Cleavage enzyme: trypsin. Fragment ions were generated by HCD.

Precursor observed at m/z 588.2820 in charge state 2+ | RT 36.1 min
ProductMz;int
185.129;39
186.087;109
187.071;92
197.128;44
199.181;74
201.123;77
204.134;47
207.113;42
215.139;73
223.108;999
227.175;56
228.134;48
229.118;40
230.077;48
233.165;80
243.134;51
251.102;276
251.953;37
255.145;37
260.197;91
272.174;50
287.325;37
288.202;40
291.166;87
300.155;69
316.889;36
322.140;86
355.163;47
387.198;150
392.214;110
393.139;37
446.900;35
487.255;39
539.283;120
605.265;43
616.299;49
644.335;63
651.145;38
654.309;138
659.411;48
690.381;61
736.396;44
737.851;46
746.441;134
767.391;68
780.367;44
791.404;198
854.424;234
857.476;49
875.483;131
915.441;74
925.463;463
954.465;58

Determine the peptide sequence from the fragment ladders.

A precursor at m/z 588.2820 with charge 2+ means a neutral mass of 1174.549 Da.

y series from the C-terminal end, starting value H2O + H+ (19.018):
y2 204.134: +185.116 = a gap that could be G + K
y3 291.166: +87.032 = S
y4 392.214: +101.048 = T
y5 539.283: +147.069 = F
y6 654.309: +115.026 = D
y7 767.391: +113.082 = L/I
y8 854.424: +87.033 = S
y9 925.463: +71.039 = A
From the end of the y ladder to the whole peptide (MH+): 250.09 = a gap that could be C + F, or S + Y

Take a proton (1.007) as the start and read the b series from the N-terminus:
b2 251.102: +250.095 = a gap that could be C + F, or S + Y
b3 322.140: +71.038 = A

What the steps support is [250.095 Da]ASLDFTS[185.116 Da]; they leave the rest open. I and L are not distinguished.

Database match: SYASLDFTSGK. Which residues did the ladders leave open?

The gap of 250.095 is SY, calculated 250.095.
The gap of 185.116 is GK, calculated 185.116.
The peptide's calculated mass is 1174.551 Da.

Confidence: 99%
Fragment assignments: 201.123 = int. SL | 204.134 = y2 | 223.108 = a2 | 229.118 = int. LD | 251.102 = b2 | 291.166 = y3 | 322.140 = b3 | 392.214 = y4 | 539.283 = y5 | 654.309 = y6 | 767.391 = y7 | 854.424 = y8 | 925.463 = y9
Probable co-eluting peptide: GQQLEDHYFGSIPDR [z=3] - 186.087 = b2 | 387.198 = y3 | 644.335 = y6 | 791.404 = y7 | 954.465 = y8